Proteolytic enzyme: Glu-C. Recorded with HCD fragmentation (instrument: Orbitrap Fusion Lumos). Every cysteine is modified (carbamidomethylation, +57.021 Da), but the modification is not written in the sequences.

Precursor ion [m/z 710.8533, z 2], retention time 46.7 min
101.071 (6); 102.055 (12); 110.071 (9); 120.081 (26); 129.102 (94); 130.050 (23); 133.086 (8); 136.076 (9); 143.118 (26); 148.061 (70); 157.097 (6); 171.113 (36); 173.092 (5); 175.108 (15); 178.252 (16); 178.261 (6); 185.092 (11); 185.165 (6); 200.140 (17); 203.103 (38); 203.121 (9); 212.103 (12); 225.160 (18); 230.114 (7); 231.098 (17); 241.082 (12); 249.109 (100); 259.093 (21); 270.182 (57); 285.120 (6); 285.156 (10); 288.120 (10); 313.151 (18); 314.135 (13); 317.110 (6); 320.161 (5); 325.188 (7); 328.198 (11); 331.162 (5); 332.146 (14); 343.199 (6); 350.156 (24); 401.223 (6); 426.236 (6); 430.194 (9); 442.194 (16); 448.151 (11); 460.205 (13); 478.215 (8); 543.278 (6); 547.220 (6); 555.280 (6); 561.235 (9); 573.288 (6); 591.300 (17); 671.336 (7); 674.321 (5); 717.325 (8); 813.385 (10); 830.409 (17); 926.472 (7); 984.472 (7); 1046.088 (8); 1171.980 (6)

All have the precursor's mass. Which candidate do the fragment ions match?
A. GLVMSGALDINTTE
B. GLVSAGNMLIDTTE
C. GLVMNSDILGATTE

Result: C, GLVMNSDILGATTE.

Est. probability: 99%
Peak annotations: y1 at 148.061; y2 at 249.109; y3 at 350.156; y5 at 478.215; y6 at 591.300; b2 at 171.113; b3 at 270.182; b4 at 401.223; b7 at 717.325; b8 at 830.409; y1-H2O at 130.050; y2-H2O at 231.098; y3-H2O at 332.146; y5-H2O at 460.205; y6-H2O at 573.288; b8-NH3 at 813.385; b9-NH3 at 926.472; a2 at 143.118; int AT at 173.092; int TT-CO at 175.108; int TT-H2O at 185.092; int TT at 203.103; int GAT-H2O at 212.103; int GAT at 230.114; int NSD at 317.110; int GATT at 331.162; int LGAT at 343.199; int NSDI at 430.194; int MNSD at 448.151; imm. E at 102.055